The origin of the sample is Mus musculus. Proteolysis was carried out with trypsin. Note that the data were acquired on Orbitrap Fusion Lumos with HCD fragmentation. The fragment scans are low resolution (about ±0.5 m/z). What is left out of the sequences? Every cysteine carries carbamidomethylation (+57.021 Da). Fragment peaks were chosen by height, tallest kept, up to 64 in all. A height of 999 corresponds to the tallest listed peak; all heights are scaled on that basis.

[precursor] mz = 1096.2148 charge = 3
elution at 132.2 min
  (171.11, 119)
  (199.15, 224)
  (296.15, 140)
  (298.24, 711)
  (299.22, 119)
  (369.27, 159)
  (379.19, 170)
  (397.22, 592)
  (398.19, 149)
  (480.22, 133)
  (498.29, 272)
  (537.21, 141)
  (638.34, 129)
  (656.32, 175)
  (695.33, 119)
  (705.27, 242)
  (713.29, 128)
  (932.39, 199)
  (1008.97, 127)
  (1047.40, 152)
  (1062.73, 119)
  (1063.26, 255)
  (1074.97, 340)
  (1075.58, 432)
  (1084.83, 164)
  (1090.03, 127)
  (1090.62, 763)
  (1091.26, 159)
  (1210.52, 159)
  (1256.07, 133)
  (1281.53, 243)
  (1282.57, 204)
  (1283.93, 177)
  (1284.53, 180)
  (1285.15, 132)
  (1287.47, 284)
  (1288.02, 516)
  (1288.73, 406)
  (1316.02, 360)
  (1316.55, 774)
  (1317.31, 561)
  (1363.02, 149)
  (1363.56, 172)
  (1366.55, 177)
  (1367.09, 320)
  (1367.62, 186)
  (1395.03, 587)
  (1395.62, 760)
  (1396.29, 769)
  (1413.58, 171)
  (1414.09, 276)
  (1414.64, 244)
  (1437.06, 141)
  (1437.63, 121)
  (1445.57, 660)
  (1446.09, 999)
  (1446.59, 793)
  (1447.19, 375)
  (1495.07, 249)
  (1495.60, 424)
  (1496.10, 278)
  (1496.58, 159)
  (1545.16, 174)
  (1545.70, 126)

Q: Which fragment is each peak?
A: {"y3 +GM[+15.9949]R": 379.19, "y5 +SA": 537.21, "y7 +PA": 705.27, "y9 +LN": 932.39, "y10 +D": 1047.40, "y11 +Y": 1210.52, "y12 +A": 1281.53, "y19++": 1008.97, "y24++": 1288.02, "y25++ +G": 1316.55, "y26++ +T": 1367.09, "y27++ +G": 1395.62, "y28++ +T": 1446.09, "y29++ +V": 1495.60, "y30++ +V": 1545.16, "y31+++ +P": 1062.73, "b2 +TP": 199.15, "b3 +V": 298.24, "b4 +V": 397.22, "b5 +T": 498.29, "b7 +GT": 656.32, "b8 +G": 713.29, "b5-H2O": 480.22, "b7-H2O": 638.34, "b8-H2O": 695.33, "a2": 171.11, "a4": 369.27, "precursor-H2O+++": 1090.62, "b4 isotope": 398.19, "y12 isotope": 1282.57}

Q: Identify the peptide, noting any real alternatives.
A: TPVVTGTGPNFSLGELQGHLAYDLNPASAGM[+15.9949]R, 99%

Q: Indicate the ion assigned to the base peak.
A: Peak at m/z 1446.09, assigned y28++: the last 28 residues (TGTGPNFSLGELQGHLAYDLNPASAGMR), charge 2+.

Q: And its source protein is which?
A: Nuclear factor 1 C-type (Nfic, P70255), residues 237 to 268.

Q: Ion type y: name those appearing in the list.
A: y3, y5, y7, y9, y10, y11, y12, y19, y24, y25, y26, y27, y28, y29, y30 and y31.

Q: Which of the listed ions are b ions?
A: b2, b3, b4, b5, b7 and b8.